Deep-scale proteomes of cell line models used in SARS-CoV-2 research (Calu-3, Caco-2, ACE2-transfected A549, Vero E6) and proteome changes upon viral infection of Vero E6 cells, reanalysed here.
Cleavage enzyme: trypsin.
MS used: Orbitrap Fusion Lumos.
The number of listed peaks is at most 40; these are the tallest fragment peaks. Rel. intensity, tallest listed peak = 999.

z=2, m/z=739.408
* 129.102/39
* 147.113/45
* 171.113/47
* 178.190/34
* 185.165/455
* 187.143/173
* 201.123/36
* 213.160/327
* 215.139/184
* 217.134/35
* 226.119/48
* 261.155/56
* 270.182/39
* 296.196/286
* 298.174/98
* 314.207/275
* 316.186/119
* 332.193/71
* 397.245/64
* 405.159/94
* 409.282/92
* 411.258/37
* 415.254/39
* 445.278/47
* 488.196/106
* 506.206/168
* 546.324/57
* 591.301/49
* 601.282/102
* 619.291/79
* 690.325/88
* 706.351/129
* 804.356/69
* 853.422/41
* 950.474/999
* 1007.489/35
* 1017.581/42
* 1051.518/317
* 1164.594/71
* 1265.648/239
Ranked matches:
  IVTLTPFC(cam)TIANK [0.99]
Modifications: carbamidomethylation on C8; Elemental formula: C67H112N16O19S; Cleavages seen: 11 of 12; Measured neutral mass: 1476.801 Da; Order taken from the database: I1-V2
Ion assignments: 129.102 y1-H2O; 147.113 y1; 185.165 a2; 187.143 internal TL-CO; 201.123 internal VT; 213.160 b2; 215.139 internal TL; 261.155 y2; 296.196 b3-H2O; 298.174 internal TLT-H2O; 314.207 b3; 316.186 internal TLT; 332.193 y3; 405.159 internal PFC(cam); 409.282 b4-H2O; 415.254 internal VTLT; 445.278 y4; 506.206 internal TPFC(cam); 546.324 y5; 619.291 internal PFC(cam)TI; 690.325 internal PFC(cam)TIA; 706.351 y6; 853.422 y7; 950.474 y8; 1051.518 y9; 1164.594 y10; 1265.648 y11